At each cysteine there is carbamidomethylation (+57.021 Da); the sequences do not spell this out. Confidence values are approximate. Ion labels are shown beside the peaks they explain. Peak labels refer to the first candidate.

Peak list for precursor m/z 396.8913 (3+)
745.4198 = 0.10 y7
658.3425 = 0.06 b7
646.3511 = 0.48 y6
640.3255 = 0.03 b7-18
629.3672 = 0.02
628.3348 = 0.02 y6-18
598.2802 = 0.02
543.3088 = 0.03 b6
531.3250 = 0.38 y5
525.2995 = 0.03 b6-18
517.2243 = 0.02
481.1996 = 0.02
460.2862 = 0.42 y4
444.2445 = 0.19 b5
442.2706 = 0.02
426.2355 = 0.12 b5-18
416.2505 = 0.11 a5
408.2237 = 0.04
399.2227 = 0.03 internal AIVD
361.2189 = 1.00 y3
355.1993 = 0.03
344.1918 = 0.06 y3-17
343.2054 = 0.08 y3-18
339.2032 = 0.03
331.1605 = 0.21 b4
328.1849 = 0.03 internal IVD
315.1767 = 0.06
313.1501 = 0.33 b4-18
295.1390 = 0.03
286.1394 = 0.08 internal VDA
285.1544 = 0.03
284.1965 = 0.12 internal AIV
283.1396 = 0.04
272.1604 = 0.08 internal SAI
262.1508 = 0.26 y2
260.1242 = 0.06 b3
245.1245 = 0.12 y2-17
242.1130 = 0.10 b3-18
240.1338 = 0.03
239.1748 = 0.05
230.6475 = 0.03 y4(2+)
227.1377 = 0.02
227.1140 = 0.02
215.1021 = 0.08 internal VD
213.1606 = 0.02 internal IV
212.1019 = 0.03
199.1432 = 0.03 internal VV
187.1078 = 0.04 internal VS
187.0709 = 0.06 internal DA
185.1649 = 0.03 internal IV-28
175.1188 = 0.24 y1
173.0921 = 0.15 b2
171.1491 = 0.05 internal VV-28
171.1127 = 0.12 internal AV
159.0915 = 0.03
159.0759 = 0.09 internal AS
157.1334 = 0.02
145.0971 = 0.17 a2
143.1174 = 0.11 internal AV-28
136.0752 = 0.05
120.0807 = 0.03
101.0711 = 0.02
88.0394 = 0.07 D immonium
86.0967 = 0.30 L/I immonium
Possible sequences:
  TASAIVDAVVSR (0.99)
Mods: none; Precursor error: +0.9 ppm; Matched intensity: 91%; Backbone bonds with an ion: 10 of 11; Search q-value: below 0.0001; Species: Sordaria macrospora; Precursor neutral mass: 1187.652 Da

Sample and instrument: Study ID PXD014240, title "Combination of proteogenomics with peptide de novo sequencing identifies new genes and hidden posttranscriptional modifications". Sampled organism(s): Sordaria macrospora. Conditions of this sample: strain: R19027 (wild type); genotype: wild type; genome: PRJNA391581; material: mycelium; time: 7 days; medium: BMM liquid medium; method: trypsin digestion, pH 8. The peptides result from digestion with trypsin.